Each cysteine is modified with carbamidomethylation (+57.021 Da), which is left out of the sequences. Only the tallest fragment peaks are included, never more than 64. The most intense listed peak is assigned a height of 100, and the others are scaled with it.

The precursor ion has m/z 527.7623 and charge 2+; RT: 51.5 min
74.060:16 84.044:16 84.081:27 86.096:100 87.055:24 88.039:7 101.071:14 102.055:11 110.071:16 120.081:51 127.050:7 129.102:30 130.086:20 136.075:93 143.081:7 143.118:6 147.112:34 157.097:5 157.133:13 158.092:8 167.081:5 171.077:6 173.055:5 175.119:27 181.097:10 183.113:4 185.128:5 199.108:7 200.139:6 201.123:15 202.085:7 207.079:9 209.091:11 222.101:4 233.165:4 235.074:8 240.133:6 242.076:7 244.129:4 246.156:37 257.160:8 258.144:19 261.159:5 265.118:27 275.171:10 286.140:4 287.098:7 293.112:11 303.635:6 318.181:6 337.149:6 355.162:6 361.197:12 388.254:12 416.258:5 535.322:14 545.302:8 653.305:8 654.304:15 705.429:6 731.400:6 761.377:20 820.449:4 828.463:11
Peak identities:
immonium Q-NH3 84.044
immonium K-NH3 84.081
immonium L/I 86.096
immonium D 88.039
immonium Q 101.071
immonium F 120.081
y1-H2O 129.102
y1-NH3 130.086
y1 147.112
b2-CH4SO 171.077
a2 207.079
b2 235.074
y2-H2O 257.160
y2-NH3 258.144
y2 275.171
internal DGL 286.140
internal GLF 318.181
y3 388.254
y4 535.322
y6 705.429
y7 820.449
Shortlist:
  M[Oxidation]SDGLFLQK | near certain, 99%
Cleavages seen: 6 of 8
Protein: Isocitrate dehydrogenase [NAD] subunit alpha, mitochondrial (IDH3A, P50213)
Location: 206-214
Organism: Homo sapiens

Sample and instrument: Organisms in this study: Caenorhabditis elegans and Homo sapiens. For digestion, trypsin was used. Fragmentation: HCD; instrument: Q Exactive HF.